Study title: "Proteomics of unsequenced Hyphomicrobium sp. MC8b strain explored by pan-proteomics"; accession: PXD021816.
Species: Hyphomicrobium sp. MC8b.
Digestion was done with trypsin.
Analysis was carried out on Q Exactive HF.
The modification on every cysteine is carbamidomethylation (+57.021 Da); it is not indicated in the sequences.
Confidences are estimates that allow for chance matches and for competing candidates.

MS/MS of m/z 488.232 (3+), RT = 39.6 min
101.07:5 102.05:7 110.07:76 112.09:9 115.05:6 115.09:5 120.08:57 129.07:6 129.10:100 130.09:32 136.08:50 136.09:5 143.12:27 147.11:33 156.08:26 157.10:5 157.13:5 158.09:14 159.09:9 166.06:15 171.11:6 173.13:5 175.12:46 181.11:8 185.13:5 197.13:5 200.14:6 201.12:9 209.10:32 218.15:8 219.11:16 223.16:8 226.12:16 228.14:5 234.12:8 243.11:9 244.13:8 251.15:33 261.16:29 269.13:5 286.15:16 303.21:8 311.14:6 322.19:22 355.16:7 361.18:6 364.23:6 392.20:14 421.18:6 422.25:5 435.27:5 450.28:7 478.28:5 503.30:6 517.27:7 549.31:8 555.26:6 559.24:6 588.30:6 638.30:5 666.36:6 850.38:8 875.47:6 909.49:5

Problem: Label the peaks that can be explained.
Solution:
147.11  y1
261.16  y2
392.20  y3
555.26  y4
115.05  b2
228.14  b3
478.28  b5
549.31  b6
129.10  y1-18
130.09  y1-17
244.13  y2-17
638.30  y5-64
850.38  y7-64
200.14  a3
322.19  int. LHA
364.23  int. LLH
421.18  int. HAPD
110.07  H immonium
136.08  Y immonium

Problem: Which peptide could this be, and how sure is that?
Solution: GGLLHAPDM[Oxidation]YMNK (confident)

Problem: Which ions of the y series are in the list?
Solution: y1, y2, y3 and y4.

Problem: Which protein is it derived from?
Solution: Fructose-1,6-bisphosphatase (SAMN04488557_1551, A0A1I7NCB8, Hyphomicrobium facile), residues 124 to 136.

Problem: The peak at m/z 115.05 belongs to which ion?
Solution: The identity of the m/z 115.05 peak is b2: the first 2 residues (GG), charge 1+.

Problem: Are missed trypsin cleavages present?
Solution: Missed cleavages: none.